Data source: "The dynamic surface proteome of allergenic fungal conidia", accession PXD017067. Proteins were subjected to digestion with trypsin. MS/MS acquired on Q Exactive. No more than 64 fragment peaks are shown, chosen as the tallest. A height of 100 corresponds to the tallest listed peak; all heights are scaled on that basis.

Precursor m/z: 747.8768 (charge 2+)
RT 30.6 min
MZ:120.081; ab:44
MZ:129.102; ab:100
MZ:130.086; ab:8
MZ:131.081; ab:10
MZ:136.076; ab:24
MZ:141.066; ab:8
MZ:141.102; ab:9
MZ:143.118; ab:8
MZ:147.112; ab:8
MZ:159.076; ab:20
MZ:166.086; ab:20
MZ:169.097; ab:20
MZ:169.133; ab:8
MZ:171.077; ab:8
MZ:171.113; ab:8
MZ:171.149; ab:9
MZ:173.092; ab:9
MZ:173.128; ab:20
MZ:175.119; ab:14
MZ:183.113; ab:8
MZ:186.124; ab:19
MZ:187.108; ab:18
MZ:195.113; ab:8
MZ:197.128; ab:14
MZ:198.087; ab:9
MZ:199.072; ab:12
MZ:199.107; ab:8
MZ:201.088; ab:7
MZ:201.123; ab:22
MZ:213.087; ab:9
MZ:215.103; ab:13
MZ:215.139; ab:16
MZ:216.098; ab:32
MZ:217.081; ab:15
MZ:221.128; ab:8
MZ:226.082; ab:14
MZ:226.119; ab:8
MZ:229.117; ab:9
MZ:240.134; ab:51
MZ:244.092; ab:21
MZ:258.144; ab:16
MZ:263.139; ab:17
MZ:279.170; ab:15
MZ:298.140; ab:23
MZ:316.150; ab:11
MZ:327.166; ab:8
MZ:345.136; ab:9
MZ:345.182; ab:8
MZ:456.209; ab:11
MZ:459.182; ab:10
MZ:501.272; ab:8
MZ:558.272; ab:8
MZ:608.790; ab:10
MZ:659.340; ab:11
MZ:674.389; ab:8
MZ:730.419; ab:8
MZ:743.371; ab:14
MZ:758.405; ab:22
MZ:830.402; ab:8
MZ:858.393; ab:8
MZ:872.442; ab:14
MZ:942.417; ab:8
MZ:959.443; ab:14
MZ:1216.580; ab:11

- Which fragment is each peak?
  - y1 +F, 166.09
- y2 +I, 279.17
- b2 +GT, 159.08
- b3 +V, 258.14
- b4 +S, 345.18
- b7 +EKG, 659.34
- b8 +V, 758.41
- b9 +N, 872.44
- b12 +TNE, 1216.58
- b12 2+, 608.79
- b2-H2O, 141.07
- b3-H2O, 240.13
- b4-H2O, 327.17
- b5-H2O, 456.21
- a2, 131.08
- VSE-H2O internal, 298.14
- VSE internal, 316.15
- NTNE internal, 459.18
- imm(F), 120.08

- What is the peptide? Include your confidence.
  GTVSEKGVNTNEIF
Assignment confidence: high, 99%

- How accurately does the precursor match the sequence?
  A theoretical m/z of 747.8754 puts the error at +1.9 ppm.

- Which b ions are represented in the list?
  b2, b3, b4, b7, b8, b9 and b12.

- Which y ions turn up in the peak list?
  y1 and y2.